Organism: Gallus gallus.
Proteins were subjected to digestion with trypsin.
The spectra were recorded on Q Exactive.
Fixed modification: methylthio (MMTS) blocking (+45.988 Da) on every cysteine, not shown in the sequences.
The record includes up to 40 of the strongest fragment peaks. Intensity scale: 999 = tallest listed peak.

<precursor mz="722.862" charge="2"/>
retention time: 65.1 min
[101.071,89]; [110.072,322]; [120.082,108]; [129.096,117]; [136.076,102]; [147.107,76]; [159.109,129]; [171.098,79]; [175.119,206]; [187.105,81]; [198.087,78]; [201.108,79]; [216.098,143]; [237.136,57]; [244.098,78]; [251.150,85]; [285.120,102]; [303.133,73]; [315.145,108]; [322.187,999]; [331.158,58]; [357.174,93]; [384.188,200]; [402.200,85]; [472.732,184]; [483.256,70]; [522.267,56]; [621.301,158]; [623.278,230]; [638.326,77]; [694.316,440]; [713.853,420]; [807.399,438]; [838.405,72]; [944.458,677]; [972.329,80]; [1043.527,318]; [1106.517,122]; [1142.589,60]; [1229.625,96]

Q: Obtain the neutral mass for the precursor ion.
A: Neutral mass: 1443.709 Da; formula: (m/z − 1.00728) × 2.

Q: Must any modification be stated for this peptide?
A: None.

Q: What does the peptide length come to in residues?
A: Length: 13 residues.

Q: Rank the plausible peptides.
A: QSSVVHLAGEDFR
Conf.: 99%
Competing matches: none in contention

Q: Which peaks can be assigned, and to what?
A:
ion	m/z
y1	175.119
y2	322.187
y5	623.278
y6	694.316
y7	807.399
y8	944.458
y8^2+	472.732
y9	1043.527
y9^2+	522.267
y10	1142.589
y11	1229.625
b2	216.098
b3	303.133
b4	402.200
b6	638.326
b2-H2O	198.087
b3-H2O	285.120
b4-H2O	384.188
b5-H2O	483.256
b6-NH3	621.301
b11-NH3	1106.517
a1	101.071
precursor-H2O^2+	713.853
internal VH	237.136
internal HL	251.150
imm H	110.072
imm F	120.082